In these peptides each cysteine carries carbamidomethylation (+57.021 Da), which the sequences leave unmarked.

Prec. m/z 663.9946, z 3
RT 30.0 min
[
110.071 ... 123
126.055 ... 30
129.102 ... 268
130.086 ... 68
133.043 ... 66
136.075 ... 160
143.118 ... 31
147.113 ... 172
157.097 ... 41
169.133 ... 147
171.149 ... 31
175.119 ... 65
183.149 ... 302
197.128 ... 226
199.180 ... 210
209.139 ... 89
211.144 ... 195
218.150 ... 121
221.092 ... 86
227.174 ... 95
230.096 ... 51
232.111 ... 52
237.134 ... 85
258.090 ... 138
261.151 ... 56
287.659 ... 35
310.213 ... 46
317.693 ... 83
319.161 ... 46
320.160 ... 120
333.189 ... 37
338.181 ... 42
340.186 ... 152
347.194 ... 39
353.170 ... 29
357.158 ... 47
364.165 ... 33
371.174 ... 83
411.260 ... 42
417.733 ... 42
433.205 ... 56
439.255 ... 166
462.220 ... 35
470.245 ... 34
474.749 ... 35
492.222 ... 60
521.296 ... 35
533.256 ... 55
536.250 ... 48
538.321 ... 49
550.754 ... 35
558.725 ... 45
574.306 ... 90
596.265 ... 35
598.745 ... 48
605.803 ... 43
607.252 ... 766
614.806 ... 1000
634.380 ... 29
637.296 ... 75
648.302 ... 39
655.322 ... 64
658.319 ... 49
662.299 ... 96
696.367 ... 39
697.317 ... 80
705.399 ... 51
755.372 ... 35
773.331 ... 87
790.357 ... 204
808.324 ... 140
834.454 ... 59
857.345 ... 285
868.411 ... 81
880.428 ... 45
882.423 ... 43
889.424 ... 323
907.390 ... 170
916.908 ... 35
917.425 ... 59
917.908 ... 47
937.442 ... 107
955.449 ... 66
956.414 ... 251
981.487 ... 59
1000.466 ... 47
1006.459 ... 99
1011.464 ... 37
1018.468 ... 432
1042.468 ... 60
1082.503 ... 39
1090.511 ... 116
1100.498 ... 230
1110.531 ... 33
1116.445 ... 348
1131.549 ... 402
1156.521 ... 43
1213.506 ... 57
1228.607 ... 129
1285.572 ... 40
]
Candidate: RHLNLAENSSYMHVYR
Estimated probability: 0.90
Calculated mass: 1988.9639 Da
Matched intensity: 12%
Bond coverage: 11 of 15
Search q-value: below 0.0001
Observed mass: 1988.962 Da
Residues whose order the peaks leave open: H2-N4, Y11-M12, H13-V14
Peak identities:
136.075	immonium Y
110.071	immonium H
937.442	y7-H2O
574.306	y4
317.693	b5 2+
868.411	y6
955.449	y7
175.119	y1
1042.468	y8
917.425	y15 2+
834.454	b7
261.151	b4 2+
658.319	prec-NH3 3+
1156.521	y9
338.181	y2
417.733	b7 2+
1285.572	y10
521.296	b4
287.659	y4 2+
474.749	b8 2+
634.380	b5
Likely co-fragmented peptide: VPLEVQEADEAK [z=2] - y1 147.113, b2 197.128, y2 218.150, b3 310.213, y3 347.194, b4 439.255, y4 462.220, y5 533.256, b5 538.321, y6 662.299, y7 790.357, y8 889.424, b9 981.487, y9 1018.468, b10 1110.531, y10 1131.549, y11 1228.607

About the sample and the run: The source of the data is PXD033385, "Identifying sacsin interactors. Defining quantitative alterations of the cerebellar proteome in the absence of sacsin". Species listed for the study: Homo sapiens and Mus musculus. Recorded for this sample: strain: C57BL/6; material: cerebellum; genotype: Sacs knockout; extract: whole tissue lysate (8 M urea); method: Orbitrap Exploris 480. Proteins were proteolysed with trypsin. Note that fragmentation was by HCD.